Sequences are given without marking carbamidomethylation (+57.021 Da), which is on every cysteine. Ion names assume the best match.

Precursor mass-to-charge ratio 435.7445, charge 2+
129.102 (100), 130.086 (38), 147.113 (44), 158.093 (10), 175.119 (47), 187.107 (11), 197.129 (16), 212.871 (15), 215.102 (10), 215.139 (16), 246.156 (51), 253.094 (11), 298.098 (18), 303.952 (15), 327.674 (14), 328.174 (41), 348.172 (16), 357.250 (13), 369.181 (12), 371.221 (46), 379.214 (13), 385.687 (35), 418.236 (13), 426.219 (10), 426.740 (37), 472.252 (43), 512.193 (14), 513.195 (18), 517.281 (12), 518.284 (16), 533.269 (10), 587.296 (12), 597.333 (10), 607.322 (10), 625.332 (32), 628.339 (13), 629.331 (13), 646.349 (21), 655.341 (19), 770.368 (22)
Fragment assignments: y1+ 175.119 | y2+ 246.156 | y4+ 472.252 | y6++ 371.221 | b5+ 625.332 | y1-NH3+ 158.093 | b5-H2O+ 607.322 | a2+ 215.139 | a5+ 597.333 | parent-H2O++ 426.740
Peptide call: ELRPEAR 90%
Modifications: none; Monoisotopic mass: 869.4719 Da; Explained intensity: 33%; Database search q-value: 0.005; Stretches of unproven order: L2-R3, P4-E5

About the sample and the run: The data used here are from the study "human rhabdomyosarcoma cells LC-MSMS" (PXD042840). Taxonomy: Homo sapiens. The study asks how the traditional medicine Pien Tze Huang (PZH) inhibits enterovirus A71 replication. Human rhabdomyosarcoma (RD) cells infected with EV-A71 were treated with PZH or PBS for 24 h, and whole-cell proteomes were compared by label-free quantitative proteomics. Recorded for this sample: strain: RD cell line; EV-A71 strain H; material: cells; medium: DMEM with 2% FBS; treatment: EV-A71 infection + Pien Tze Huang; dose: 20 µg/mL Pien Tze Huang; MOI 0.01; time: 24 h. The proteins were cleaved with trypsin. Setup: Q Exactive HF, HCD.